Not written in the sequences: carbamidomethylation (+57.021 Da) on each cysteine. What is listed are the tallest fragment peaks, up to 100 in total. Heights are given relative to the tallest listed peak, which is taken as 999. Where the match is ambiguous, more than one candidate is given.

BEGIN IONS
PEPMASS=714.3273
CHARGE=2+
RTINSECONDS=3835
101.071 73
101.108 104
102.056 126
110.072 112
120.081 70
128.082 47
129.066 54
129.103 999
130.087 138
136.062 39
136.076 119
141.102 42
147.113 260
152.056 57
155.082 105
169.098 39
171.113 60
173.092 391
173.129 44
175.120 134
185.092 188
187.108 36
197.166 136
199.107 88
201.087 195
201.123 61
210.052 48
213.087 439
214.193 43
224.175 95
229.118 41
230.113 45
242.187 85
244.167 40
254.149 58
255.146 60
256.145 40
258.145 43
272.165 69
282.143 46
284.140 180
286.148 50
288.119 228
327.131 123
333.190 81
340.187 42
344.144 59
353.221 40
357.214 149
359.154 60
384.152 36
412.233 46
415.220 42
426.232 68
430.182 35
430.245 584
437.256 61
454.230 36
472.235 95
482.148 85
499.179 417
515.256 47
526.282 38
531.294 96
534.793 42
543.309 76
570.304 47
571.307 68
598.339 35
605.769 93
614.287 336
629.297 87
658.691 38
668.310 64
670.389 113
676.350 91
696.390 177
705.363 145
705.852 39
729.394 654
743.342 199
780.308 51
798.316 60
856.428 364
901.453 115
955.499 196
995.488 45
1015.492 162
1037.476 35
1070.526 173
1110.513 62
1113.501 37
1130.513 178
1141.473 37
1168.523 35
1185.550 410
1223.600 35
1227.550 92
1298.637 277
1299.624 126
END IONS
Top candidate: AEPDNGDPTTPWK
Reliability: 0.99
Modifications: none; Elemental formula: C62H90N16O23; Theoretical neutral mass: 1426.6365 Da; Protein match: long-chain-fatty-acid--CoA ligase (acs-17, A0A4V0ING4); Position in protein: 60-72; Protein's organism: Caenorhabditis elegans; Neutral mass: 1426.640 Da; Order taken from the database: A1-E2, N5-D7, P8-T9
Labelled peaks: 147.113 y1 | 333.190 y2 | 430.245 y3 | 531.294 y4 | 729.394 y6 | 1015.492 y9 | 1130.513 y10 | 614.287 y11^2+ | 201.087 b2 | 129.103 y1-H2O | 130.087 y1-NH3 | 412.233 y3-H2O | 605.769 y11-NH3^2+ | 173.092 a2 | 327.131 internal-PDN | 384.152 internal-PDNG | 499.179 internal-PDNGD | 101.108 K immonium | 102.056 E immonium

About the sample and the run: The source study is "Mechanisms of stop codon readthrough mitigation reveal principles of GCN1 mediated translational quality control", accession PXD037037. Species listed for the study: Caenorhabditis elegans and Homo sapiens. Digestion: trypsin. MS/MS on Q Exactive HF, fragmentation by HCD.